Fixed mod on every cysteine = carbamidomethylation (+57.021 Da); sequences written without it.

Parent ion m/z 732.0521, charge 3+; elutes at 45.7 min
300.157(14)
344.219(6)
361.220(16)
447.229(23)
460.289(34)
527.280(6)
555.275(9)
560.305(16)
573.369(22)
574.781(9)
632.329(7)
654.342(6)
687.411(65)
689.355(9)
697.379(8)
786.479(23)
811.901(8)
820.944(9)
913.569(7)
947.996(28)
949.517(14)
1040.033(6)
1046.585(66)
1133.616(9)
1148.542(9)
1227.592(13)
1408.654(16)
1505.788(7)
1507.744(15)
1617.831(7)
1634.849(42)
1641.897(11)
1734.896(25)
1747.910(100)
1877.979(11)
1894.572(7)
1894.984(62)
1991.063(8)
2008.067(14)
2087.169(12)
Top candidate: DALFIEDKESPYVNLVVSR
Reliability: 99%
Elemental formula: C99H156N24O32
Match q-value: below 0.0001
Source protein: Lipoprotein (SAMN05444388_11834, A0A1M5VLB3)
Precursor neutral mass: 2193.134 Da
Residues the ladder does not order: D1-A2, D7-E9, P11-Y12, V17-R19
Fragment matches: 300.157 -> b3+, 361.220 -> y3+, 447.229 -> b4+, 460.289 -> y4+, 560.305 -> b5+, 573.369 -> y5+, 574.781 -> b10++, 632.329 -> y16+++, 687.411 -> y6+, 689.355 -> b6+, 786.479 -> y7+, 947.996 -> y16++, 1046.585 -> y9+, 1133.616 -> y10+, 1148.542 -> b10+, 1227.592 -> b11-H2O+, 1408.654 -> b12+, 1505.788 -> y13+, 1507.744 -> b13+, 1617.831 -> y14-NH3+, 1634.849 -> y14+, 1747.910 -> y15+, 1877.979 -> y16-NH3+, 1894.984 -> y16+, 1991.063 -> y17-NH3+, 2008.067 -> y17+

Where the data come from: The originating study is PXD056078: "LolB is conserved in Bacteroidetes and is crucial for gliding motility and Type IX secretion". Sample organism: Flavobacterium johnsoniae. Proteins were cut into peptides with trypsin. MS/MS acquired on timsTOF Pro.